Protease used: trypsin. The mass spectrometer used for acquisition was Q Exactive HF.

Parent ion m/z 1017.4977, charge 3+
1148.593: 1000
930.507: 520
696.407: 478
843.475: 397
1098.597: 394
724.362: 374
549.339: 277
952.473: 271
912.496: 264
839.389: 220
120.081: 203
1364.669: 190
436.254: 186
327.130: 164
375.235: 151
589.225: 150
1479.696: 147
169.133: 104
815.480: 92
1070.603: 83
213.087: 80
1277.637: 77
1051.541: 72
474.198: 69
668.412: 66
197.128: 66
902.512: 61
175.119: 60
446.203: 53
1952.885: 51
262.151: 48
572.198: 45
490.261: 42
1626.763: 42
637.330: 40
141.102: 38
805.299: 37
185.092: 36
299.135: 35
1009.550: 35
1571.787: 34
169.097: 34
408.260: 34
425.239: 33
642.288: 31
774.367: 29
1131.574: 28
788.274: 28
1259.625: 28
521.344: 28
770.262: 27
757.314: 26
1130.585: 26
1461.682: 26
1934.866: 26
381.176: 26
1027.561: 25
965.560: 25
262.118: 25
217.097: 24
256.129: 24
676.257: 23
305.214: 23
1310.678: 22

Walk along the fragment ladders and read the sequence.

Precursor at m/z 1017.4977 and 3+, hence neutral mass 3049.471 Da.

With water plus a proton (19.018) as the starting point, the y ladder from the C-terminus reads:
y1 175.119: +156.101 = R
y2 262.151: +87.032 = S
y3 375.235: +113.084 = L/I
y4 490.261: +115.026 = D
y5 637.330: +147.069 = F
y6 724.362: +87.032 = S
y7 839.389: +115.027 = D
y8 952.473: +113.084 = L/I
y9 1051.541: +99.068 = V
y10 1148.593: +97.052 = P
y11 1277.637: +129.044 = E
y12 1364.669: +87.032 = S
y13 1479.696: +115.027 = D
y14 1626.763: +147.067 = F
y? 1952.885: +326.122 = tentatively Y + Y
Remainder from the last y ion to MH+: 1097.59 = a stretch that the mass alone does not identify

b ions in order from the N-terminus, measured from a proton (1.007):
b1 436.254: +435.247 = M with the terminal +304.21
b2 549.339: +113.085 = L/I
b3 696.407: +147.068 = F
b4 843.475: +147.068 = F
b5 930.507: +87.032 = S
b6 1027.561: +97.054 = P
b7 1098.597: +71.036 = A
b9 1310.678: +212.081 = a gap that may be D + P (this step gives no order)
b11 1571.787: +261.109 = a gap that may be F + N (this step gives no order)

b 1310.678 plus y 1626.763 differs from the neutral mass plus two protons by 114.04 = N

So far the sequence reads (+304.21)-MLFFSPA<gap 212.081>NFDSEPVLDSFDLSR, with masses in place of the unread parts. Any L could be I.

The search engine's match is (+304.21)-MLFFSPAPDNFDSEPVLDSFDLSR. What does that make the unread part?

PD weighs 212.080, for the gap of 212.081.
The whole peptide comes to 3049.470 Da, against 3049.471 measured.

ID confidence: firm
Identified fragments:
  175.119 y1 +R
  262.151 y2 +S
  375.235 y3 +L
  490.261 y4 +D
  637.330 y5 +F
  724.362 y6 +S
  839.389 y7 +D
  952.473 y8 +L
  1051.541 y9 +V
  1148.593 y10 +P
  1277.637 y11 +E
  1364.669 y12 +S
  1479.696 y13 +D
  1626.763 y14 +F
  1952.885 y17 +PDN
  436.254 b1 +(+304.21)-M
  549.339 b2 +L
  696.407 b3 +F
  843.475 b4 +F
  930.507 b5 +S
  1027.561 b6 +P
  1098.597 b7 +A
  1310.678 b9 +PD
  1571.787 b11 +NF
  1130.585 y10-18
  1131.574 y10-17
  1259.625 y11-18
  1461.682 y13-18
  1934.866 y17-18
  912.496 b5-18
  1009.550 b6-18
  408.260 a1
  521.344 a2
  668.412 a3
  815.480 a4
  902.512 a5
  1070.603 a7
  141.102 int. PA-28
  169.097 int. PA
  169.133 int. PV-28
  185.092 int. SP
  197.128 int. PV
  213.087 int. PD
  256.129 int. SPA
  262.118 int. NF
  327.130 int. PDN
  381.176 int. PAPD
  425.239 int. PVLD
  474.198 int. PDNF
  589.225 int. PDNFD
  642.288 int. PAPDNF
  676.257 int. PDNFDS
  120.081 immonium F
  305.214 whole tag